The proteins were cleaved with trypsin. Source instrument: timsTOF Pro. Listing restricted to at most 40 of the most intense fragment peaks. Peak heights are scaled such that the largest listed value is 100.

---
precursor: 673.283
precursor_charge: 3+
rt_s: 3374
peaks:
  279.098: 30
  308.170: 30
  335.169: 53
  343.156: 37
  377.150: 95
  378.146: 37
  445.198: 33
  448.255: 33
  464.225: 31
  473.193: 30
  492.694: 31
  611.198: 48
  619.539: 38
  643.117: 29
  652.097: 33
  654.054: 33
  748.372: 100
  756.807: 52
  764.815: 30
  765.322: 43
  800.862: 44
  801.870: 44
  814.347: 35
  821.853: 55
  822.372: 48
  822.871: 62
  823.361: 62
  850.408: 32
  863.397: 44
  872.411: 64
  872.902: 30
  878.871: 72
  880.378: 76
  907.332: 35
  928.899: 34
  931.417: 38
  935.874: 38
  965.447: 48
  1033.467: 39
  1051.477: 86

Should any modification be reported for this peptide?
Yes. Reportable: carbamidomethylation on C6.

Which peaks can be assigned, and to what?
308.170 int. HLG; 335.169 y3; 343.156 int. NDI; 448.255 y4; 473.193 b4-NH3; 748.372 y6; 764.815 y12++; 765.322 y12++ 13C; 863.397 y7; 878.871 y14++; 1033.467 y9-H2O; 1051.477 y9

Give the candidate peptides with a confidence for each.
FNDIMC[Carbamidomethyl]WSTDYHLGMK
Conf.: secure, 99%

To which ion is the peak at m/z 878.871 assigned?
m/z 878.871: y14++, the last 14 residues (DIMCWSTDYHLGMK), charge 2+.

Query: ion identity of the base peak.
For m/z 748.372, the assignment is y6: the last 6 residues (YHLGMK), charge 1+.